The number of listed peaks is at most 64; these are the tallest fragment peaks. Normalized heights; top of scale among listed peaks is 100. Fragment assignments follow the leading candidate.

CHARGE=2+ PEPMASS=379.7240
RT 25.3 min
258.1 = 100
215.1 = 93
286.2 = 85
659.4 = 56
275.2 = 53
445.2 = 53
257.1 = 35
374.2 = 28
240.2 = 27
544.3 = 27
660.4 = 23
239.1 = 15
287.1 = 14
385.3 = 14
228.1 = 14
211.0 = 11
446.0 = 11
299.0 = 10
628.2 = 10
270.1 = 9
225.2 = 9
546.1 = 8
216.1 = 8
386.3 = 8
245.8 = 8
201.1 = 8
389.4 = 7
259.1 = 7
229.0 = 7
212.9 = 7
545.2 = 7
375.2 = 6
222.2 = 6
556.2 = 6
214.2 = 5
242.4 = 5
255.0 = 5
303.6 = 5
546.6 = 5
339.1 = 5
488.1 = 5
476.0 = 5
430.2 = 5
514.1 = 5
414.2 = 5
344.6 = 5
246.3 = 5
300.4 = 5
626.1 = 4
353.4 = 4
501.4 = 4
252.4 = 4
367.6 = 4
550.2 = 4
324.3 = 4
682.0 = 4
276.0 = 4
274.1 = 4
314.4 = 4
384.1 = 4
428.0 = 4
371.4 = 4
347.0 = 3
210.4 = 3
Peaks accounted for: 275.2: y2 +QK, 374.2: y3 +V, 445.2: y4 +A, 544.3: y5 +V, 659.4: y6 +D, 215.1: b2 +VD, 385.3: b4 +VA, 257.1: y2-18, 258.1: y2-17, 286.2: a3, 375.2: y3 iso1, 545.2: y5 iso1, 660.4: y6 iso1
Sequence: VDVAVQK (prob. 98%)
PTMs: none
Elemental formula: C33H59N9O11
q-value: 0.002
Neutral mass: 757.433 Da
Residues the ladder does not order: Q6-K7

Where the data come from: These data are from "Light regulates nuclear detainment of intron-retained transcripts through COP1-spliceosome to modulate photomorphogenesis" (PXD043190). The sample analysed here came from Arabidopsis thaliana. Recorded for this sample: genotype: DCS5 overexpression (YFP tag); treatment: immunoprecipitation bait DCS5 (YFP tag). Digestion: trypsin. Tandem mass spectra were obtained on Orbitrap Fusion by means of HCD fragmentation. Fragment masses are of low resolution, good to about 0.5 m/z.